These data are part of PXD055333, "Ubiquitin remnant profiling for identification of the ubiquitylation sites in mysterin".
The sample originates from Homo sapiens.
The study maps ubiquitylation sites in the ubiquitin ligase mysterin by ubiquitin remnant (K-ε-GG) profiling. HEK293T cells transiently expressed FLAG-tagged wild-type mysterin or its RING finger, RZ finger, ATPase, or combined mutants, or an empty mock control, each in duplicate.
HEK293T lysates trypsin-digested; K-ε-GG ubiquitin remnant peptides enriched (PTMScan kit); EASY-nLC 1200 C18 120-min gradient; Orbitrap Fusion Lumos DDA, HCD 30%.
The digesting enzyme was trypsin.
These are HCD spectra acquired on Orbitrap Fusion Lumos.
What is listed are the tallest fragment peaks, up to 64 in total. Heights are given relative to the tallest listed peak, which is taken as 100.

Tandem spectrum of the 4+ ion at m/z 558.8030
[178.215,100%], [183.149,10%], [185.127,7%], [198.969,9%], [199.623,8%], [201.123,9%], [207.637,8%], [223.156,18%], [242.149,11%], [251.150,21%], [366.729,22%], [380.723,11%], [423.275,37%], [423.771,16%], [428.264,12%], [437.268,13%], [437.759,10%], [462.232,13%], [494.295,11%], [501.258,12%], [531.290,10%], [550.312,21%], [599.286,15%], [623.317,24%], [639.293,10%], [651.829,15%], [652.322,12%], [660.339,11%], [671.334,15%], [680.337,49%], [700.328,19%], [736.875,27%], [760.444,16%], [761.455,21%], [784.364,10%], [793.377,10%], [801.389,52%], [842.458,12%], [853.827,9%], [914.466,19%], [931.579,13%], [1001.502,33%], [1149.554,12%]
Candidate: HIGK(+114.04)PLLGGPFSLTTHTGER (confidence 0.99)
Molecular formula: C99H158N30O29 | Matched intensity: 55% | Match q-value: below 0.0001 | Protein match: Protein SCO1 homolog, mitochondrial (SCO1, O75880) | Position in protein: 130-149 | Taxon: Homo sapiens | Neutral mass: 2231.183 Da
Fragment ions:
| m/z | ion |
|---|---|
| 201.12 | SL internal |
| 223.16 | a2 |
| 251.15 | b2 |
| 380.72 | b6++ |
| 428.26 | b7-H2O++ |
| 437.27 | b7++ |
| 462.23 | y4 |
| 494.30 | b9++ |
| 501.26 | y9++ |
| 550.31 | b4 |
| 599.29 | y5 |
| 623.32 | y11++ |
| 651.83 | y12++ |
| 671.33 | y13-H2O++ |
| 680.34 | y13++ |
| 700.33 | y6 |
| 736.88 | y14++ |
| 760.44 | b6 |
| 784.36 | y7-NH3 |
| 801.39 | y7 |
| 914.47 | y8 |
| 1001.50 | y9 |